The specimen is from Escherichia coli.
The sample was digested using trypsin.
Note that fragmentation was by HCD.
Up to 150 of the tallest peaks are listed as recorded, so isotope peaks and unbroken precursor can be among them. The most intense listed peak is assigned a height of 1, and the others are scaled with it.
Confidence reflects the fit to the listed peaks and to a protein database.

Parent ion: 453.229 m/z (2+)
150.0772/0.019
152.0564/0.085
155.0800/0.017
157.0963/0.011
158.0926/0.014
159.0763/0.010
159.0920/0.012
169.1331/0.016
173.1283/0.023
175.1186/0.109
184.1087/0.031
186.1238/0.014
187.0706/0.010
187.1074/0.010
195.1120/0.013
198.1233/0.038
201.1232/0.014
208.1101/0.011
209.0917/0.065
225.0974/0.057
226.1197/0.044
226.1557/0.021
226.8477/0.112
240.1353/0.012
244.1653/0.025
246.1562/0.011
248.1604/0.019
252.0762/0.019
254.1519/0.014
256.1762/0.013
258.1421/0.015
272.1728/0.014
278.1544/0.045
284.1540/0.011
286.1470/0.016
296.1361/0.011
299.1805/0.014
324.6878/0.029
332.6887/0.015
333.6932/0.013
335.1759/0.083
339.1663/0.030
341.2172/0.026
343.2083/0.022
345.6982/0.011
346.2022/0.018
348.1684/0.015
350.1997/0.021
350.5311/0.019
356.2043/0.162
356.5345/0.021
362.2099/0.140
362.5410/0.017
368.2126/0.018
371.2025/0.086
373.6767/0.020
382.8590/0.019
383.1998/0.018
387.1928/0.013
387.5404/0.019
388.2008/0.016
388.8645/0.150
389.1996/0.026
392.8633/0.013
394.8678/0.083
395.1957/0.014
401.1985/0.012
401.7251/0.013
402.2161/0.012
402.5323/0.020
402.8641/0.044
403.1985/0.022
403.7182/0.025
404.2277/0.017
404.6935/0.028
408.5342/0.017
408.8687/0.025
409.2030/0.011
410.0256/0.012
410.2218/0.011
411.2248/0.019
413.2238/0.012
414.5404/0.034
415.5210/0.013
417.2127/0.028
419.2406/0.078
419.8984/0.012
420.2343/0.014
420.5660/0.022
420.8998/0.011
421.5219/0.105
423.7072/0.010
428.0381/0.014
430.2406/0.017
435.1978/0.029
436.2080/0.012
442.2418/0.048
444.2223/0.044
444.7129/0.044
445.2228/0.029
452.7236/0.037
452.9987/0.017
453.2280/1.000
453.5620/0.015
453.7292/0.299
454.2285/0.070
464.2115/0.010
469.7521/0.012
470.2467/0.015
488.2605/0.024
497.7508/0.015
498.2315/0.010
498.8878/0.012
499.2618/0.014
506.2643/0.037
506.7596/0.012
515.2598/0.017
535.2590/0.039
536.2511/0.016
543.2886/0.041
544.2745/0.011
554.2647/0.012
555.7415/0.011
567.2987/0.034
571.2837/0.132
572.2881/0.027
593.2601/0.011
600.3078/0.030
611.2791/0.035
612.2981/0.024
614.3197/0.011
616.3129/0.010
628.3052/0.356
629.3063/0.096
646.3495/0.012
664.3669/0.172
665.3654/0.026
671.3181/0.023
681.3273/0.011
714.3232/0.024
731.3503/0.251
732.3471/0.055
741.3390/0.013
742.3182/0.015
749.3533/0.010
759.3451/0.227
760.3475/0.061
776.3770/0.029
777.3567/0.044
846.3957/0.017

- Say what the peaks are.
  parent++ at 453.2280 | b6 at 628.3052 | parent++ 13C at 453.7292 | y7-H2O at 731.3503 | b7 at 759.3451 | b5 at 571.2837 | b6 13C at 629.3063 | b3 at 371.2025 | y3 at 335.1759 | parent++ 13C2 at 454.2285 | b7 13C at 760.3475 | y7-H2O 13C at 732.3471 | b4 at 442.2418 | y2 at 278.1544 | parent-NH3++ at 444.7129 | parent-H2O++ at 444.2223 | a5 at 543.2886 | y5 at 535.2590 | b6-NH3 at 611.2791 | a6 at 600.3078 | b5 13C at 572.2881 | a3 at 343.2083 | b5++ at 286.1470 | b7-NH3 at 742.3182 | b2 at 256.1762 | b7-H2O at 741.3390 | b5-NH3 at 554.2647 | y4 at 464.2115 | y7 at 749.3533

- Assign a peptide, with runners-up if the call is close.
  1. RVDAEGMK, 99%

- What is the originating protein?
  Adenylosuccinate lyase (purB, P0AB89), residues 413 to 420.